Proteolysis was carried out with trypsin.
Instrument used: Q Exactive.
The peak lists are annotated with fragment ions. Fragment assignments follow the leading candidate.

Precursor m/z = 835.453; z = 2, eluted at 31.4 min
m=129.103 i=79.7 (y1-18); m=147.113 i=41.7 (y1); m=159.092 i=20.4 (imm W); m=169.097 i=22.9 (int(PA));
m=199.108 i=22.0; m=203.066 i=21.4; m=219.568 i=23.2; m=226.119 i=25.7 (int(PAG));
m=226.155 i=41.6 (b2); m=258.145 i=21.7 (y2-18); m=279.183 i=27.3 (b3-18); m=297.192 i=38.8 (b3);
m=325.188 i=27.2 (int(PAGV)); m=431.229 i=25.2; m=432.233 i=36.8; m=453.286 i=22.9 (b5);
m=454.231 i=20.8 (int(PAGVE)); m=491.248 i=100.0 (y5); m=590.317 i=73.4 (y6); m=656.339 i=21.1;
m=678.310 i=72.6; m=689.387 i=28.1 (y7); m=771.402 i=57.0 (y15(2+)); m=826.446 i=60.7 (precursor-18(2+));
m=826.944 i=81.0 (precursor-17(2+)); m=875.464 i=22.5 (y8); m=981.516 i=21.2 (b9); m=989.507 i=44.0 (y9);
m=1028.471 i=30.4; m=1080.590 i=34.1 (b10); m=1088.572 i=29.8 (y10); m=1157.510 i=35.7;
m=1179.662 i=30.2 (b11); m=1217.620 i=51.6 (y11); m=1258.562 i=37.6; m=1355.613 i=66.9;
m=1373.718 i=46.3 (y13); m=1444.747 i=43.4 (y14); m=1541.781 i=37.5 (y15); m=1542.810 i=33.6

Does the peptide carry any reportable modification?
No modification to report.

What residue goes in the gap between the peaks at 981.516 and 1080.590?
A gap of 99.074 fits valine (V), residue mass 99.068.

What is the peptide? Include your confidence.
1) KPAGVEVNWVVGGTEK: 99%
Another precursor seems to contribute: DSLPTEDEQFQAYK/2 at m/z 835.88, with b2 203.066, y5 656.339, y8 1028.471, y9 1157.510, y10 1258.562, y11 1355.613